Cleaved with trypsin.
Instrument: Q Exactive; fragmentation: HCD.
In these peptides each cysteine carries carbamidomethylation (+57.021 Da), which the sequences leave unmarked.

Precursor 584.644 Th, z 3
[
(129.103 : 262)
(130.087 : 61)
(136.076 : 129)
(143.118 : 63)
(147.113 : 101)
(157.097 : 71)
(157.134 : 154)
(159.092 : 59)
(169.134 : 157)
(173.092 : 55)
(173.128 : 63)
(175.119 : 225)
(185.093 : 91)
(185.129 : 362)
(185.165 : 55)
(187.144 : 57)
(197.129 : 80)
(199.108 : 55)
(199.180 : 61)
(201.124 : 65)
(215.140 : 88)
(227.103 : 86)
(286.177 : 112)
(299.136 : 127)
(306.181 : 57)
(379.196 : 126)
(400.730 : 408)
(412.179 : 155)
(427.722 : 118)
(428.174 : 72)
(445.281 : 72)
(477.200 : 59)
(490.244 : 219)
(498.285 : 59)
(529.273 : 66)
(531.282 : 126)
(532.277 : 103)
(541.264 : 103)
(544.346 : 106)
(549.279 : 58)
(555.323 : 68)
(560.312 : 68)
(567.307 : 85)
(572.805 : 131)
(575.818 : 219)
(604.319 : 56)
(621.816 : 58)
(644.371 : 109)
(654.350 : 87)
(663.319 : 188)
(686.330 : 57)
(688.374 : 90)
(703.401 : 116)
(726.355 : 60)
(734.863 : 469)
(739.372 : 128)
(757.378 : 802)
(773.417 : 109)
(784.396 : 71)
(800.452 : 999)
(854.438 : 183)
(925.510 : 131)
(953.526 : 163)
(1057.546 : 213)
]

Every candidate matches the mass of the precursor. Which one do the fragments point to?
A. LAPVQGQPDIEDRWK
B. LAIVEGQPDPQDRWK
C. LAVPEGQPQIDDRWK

LAVPEGQPQIDDRWK, choice C. Matching b and y ions: 5 for A, 4 for B and 10 for C.

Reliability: confident
Identified fragments: 734.863 (y(12)²⁺), 185.129 (b(2)), 129.103 (y(1)-H2O), 490.244 (y(12)³⁺), 1057.546 (y(8)), 412.179 (internal-PEGQ), 157.134 (a(2)), 147.113 (y(1)), 567.307 (b(6)), 784.396 (y(13)²⁺), 529.273 (y(8)²⁺), 130.087 (y(1)-NH3), 726.355 (y(12)-NH3²⁺), 159.092 (immonium W), 621.816 (y(10)²⁺), 686.330 (y(11)²⁺), 604.319 (y(4))